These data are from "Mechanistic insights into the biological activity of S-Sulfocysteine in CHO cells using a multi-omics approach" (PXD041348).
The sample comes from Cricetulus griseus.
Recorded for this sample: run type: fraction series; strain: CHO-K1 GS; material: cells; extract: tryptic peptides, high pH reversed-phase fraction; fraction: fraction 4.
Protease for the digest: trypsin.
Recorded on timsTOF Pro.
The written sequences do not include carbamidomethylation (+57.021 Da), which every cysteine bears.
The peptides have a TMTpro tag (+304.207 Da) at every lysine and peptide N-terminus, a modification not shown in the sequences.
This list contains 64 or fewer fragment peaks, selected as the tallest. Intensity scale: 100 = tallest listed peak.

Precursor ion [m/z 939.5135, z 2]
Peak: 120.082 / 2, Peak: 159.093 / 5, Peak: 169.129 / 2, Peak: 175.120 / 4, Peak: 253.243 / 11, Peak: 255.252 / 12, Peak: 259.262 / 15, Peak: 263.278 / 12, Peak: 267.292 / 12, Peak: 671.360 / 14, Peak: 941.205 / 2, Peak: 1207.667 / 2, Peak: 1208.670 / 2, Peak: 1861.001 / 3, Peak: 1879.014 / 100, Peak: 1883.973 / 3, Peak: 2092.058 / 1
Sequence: QAASGFLLDPVWNR
Posterior probability: 0.60
Precursor neutral mass: 1877.012 Da
Marked peaks:
- imm(F), 120.08
- imm(W), 159.09
- y1, 175.12
- y5, 671.36
- b9, 1207.67
- b9 isotope, 1208.67